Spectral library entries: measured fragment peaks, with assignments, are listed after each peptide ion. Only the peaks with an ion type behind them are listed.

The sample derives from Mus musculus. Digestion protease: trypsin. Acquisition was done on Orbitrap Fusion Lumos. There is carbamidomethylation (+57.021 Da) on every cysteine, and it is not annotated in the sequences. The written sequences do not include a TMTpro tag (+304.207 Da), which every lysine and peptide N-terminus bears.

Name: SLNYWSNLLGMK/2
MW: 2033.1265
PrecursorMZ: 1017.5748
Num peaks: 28
136.0766 10 imm(Y)
159.0922 17 imm(W)
305.2165 36 whole tag
364.2533 10 a1
392.2493 59 b1
451.3220 62 y1
477.3366 11 a2
505.3305 24 b2
582.3619 25 y2
591.3874 14 a3
619.3762 91 b3
639.3849 100 y3
752.4710 48 y4
754.4464 50 a4
782.4396 83 b4
865.5650 16 y5
940.5280 28 a5
968.5198 32 b5
979.5984 16 y6
1037.5442 9 b6-H2O
1055.5557 24 b6
1066.6222 25 y7
1151.5803 14 b7-H2O
1169.5962 47 b7
1254.6901 12 a8
1282.6844 37 b8
1395.7640 12 b9
1452.7944 10 b10
Certainty: 99%

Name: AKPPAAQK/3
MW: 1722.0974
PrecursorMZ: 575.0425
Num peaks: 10
305.2162 68 whole tag
376.2514 39 b1
404.7796 21 b2 2+
451.3228 33 y1
458.2825 15 y6 2+
633.3901 50 y3-NH3
650.4122 24 y3
808.5529 19 b2
818.5142 37 y5
915.5637 100 y6
Certainty: 98%

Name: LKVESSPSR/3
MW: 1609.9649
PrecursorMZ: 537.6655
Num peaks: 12
112.0875 28 imm(R-NH3)
175.1196 100 y1
305.2162 74 whole tag
342.1791 37 y3-NH3
359.2057 38 y3
418.3013 34 b1
425.8040 25 b2 2+
446.2392 21 y4
533.2697 81 y5
539.8644 24 b4 2+
662.3144 24 y6
761.3860 36 y7
Certainty: 99%